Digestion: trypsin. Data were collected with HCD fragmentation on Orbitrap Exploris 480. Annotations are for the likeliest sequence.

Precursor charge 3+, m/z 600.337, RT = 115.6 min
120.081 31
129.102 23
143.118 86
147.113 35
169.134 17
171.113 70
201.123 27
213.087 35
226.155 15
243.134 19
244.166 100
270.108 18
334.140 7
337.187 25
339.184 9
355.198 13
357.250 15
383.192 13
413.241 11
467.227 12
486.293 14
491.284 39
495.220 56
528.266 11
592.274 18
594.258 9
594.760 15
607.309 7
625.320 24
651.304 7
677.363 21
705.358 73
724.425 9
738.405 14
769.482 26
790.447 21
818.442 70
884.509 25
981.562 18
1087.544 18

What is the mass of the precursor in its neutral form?
M = (m/z − 1.00728) × 3 = 1797.989 Da.

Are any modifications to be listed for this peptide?
The answer is no.

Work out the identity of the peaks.
y1 +K at 147.11, y2 +P at 244.17, y3 +I at 357.25, y4 +E at 486.29, y7 +GIL at 769.48, y8 +D at 884.51, y9 +P at 981.56, y9++ at 491.28, b4 at 495.22, b5 +P at 592.27, b6 +L at 705.36, b7 +L at 818.44, b10 +PDG at 1087.54, y1-H2O at 129.10, y2-H2O at 226.16, a2 at 201.12, a4 at 467.23, a6 at 677.36, a7 at 790.45, internal GI-CO at 143.12, internal GI at 171.11, internal PD at 213.09, internal LE at 243.13, internal PDG at 270.11, internal LPDG at 383.19, internal GILE at 413.24, internal PDGILE at 625.32

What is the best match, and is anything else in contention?
DLEHPLLPDGILEIPK - very strong

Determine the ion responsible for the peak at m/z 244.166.
Ion: y2. m/z: 244.166. Corresponds to the last 2 residues (PK), charge 1+.